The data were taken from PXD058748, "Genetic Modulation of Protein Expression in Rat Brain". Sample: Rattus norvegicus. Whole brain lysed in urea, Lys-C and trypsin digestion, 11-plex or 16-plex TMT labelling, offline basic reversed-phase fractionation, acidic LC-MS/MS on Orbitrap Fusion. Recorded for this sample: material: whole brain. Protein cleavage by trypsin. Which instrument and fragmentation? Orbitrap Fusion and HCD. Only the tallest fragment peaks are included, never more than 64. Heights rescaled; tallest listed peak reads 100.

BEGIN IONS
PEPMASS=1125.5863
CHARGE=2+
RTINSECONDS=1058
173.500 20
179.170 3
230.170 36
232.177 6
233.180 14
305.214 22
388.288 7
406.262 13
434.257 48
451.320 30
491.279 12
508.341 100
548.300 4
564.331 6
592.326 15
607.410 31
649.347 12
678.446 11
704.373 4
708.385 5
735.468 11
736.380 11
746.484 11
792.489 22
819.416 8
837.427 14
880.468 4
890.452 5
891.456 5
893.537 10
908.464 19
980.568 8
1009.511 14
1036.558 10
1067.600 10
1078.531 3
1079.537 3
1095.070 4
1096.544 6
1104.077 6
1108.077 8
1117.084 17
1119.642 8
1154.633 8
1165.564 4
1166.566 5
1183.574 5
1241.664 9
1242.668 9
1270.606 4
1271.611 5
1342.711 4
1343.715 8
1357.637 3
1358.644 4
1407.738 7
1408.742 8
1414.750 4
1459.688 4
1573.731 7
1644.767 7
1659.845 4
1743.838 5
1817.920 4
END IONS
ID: [TMTpro]-EGTGSTATSSSSTGGAVGK[TMTpro]
Estimated confidence: 0.99
Modified residues: a TMTpro tag on the N-terminus and a TMTpro tag on K19
Molecular formula: C79[13C]14H158N22[15N]4O37
Monoisotopic mass: 2249.1632 Da
Share of listed intensity explained: 73%
Observed mass: 2249.158 Da
Order not fixed by the main ion series: none
Peak annotations:
mz,ion
305.214,cleaved tag
406.262,a(1)
434.257,b(1)
451.320,y(1)
491.279,b(2)
508.341,y(2)
564.331,a(3)
592.326,b(3)
607.410,y(3)
649.347,b(4)
678.446,y(4)
708.385,a(5)
735.468,y(5)
736.380,b(5)
792.489,y(6)
819.416,b(6)-H2O
837.427,b(6)
880.468,a(7)
890.452,b(7)-H2O
891.456,b(7)-H2O isotope
893.537,y(7)
908.464,b(7)
980.568,y(8)
1009.511,b(8)
1067.600,y(9)
1078.531,b(9)-H2O
1079.537,b(9)-H2O isotope
1096.544,b(9)
1117.084,precursor-NH3^2
1154.633,y(10)
1165.564,b(10)-H2O
1166.566,b(10)-H2O isotope
1183.574,b(10)
1241.664,y(11)
1242.668,y(11) isotope
1270.606,b(11)
1271.611,b(11) isotope
1342.711,y(12)
1357.637,b(12)
1358.644,b(12) isotope